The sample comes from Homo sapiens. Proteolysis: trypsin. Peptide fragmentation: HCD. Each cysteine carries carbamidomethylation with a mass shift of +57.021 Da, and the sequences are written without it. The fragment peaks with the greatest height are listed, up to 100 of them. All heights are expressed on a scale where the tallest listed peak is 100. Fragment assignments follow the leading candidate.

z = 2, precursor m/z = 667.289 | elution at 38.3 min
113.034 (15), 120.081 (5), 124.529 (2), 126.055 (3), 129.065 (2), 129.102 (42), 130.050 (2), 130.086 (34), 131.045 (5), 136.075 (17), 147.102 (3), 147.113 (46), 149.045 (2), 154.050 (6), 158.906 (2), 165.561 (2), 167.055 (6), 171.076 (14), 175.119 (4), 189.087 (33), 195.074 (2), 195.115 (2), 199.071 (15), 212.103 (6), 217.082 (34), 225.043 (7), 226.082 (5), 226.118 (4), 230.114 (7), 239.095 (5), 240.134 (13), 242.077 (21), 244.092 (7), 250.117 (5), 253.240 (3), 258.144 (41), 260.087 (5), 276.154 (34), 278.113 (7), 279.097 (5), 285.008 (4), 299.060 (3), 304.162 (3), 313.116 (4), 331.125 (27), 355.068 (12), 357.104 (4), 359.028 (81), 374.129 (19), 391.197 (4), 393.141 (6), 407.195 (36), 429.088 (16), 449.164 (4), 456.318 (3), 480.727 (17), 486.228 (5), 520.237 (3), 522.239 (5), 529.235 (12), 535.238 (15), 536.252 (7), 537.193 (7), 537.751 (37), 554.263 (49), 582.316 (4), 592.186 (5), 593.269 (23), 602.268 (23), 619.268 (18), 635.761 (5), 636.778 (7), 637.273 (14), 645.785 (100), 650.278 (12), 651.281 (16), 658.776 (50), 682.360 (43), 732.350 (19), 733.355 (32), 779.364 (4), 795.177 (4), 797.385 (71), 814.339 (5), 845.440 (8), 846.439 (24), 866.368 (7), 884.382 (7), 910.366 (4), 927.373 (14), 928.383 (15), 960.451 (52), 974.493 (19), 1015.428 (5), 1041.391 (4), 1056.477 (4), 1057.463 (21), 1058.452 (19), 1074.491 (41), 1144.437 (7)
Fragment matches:
y1 147.113
y2 276.154
y3 407.195
y4 554.263
y5 682.360
y6 797.385
y7 960.451
y7++ 480.727
y8 1074.491
y8++ 537.751
y9++ 602.268
b1 131.045
b2 260.087
b3 374.129
b4 537.193
y1-H2O 129.102
y1-NH3 130.086
y2-H2O 258.144
y4-H2O 536.252
y8-H2O 1056.477
y8-NH3 1057.463
y8-NH3++ 529.235
y9-H2O++ 593.269
b2-H2O 242.077
b3-NH3 357.104
b8-NH3 1041.391
p-NH3++ 658.776
EN-H2O internal 226.082
EN internal 244.092
NY-CO internal 250.117
NY internal 278.113
YD internal 279.097
DKF internal 391.197
NYD internal 393.141
DKFM internal 522.239
imm F 120.081
imm Y 136.075
Interpretation: (+43.01)-SENYDKFMEK
Confidence in the match: firm, 99%
Also possible: -
Molecular formula: C57H84N14O21S; Calculated mass: 1332.5656 Da; Protein: Fatty acid-binding protein, intestinal (FABP2, P12104); Measured neutral mass: 1332.563 Da; Order taken from the database: none